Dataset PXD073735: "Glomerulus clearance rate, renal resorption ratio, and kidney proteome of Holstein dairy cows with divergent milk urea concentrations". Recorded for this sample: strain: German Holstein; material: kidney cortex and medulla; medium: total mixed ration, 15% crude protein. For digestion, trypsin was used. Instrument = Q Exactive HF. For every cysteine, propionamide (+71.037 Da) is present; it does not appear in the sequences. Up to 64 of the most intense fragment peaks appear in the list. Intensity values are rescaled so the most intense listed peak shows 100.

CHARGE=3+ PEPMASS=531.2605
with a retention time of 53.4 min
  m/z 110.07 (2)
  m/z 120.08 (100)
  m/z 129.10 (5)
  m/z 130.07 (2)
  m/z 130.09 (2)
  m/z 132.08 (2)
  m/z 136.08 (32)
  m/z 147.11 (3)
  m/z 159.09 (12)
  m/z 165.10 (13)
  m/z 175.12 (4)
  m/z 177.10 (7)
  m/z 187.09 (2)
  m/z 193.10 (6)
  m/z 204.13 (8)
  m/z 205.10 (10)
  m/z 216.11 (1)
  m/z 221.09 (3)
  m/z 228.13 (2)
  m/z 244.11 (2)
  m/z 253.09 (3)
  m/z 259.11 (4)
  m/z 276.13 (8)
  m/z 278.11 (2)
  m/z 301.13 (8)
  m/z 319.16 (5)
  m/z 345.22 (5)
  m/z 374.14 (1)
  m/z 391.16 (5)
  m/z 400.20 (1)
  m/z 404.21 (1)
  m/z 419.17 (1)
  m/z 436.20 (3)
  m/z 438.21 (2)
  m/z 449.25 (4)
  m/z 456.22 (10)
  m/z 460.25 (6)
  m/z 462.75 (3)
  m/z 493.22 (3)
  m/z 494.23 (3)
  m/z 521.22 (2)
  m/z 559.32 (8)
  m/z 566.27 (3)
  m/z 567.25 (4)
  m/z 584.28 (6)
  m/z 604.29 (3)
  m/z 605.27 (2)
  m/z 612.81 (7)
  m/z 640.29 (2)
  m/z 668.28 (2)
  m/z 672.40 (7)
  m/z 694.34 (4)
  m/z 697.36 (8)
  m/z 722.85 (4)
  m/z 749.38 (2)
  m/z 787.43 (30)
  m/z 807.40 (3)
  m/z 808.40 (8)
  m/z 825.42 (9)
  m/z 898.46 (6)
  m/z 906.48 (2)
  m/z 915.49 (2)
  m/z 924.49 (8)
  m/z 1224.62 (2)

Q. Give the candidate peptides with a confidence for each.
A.
#1 FGYGGWVQLQHN(+0.98)GK, very high

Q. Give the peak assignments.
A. 120.08 is imm(F), 136.08 is imm(Y), 159.09 is imm(W), 205.10 is b2, 456.22 is y4, 825.42 is y7, 697.36 is y6, 204.13 is y2, 808.40 is y7-NH3, 301.13 is internal GGW, 924.49 is y8, 177.10 is a2, 612.81 is y11++, 193.10 is internal GY-CO, 584.28 is y5, 319.16 is y3, 129.10 is y1-H2O, 722.85 is y13++, 567.25 is y5-NH3, 694.34 is y12++, 221.09 is internal GY, 462.75 is y8++, 253.09 is internal HN(+0.98), 494.23 is internal LQHN(+0.98), 604.29 is y11-NH3++, 147.11 is y1, 244.11 is internal GW, 110.07 is imm(H), 187.09 is b2-H2O, 438.21 is y4-H2O, 278.11 is internal GYG, 1224.62 is y11, 640.29 is a6, 228.13 is internal VQ, 130.09 is y1-NH3, 668.28 is b6, 400.20 is internal GGWV, 216.11 is internal GW-CO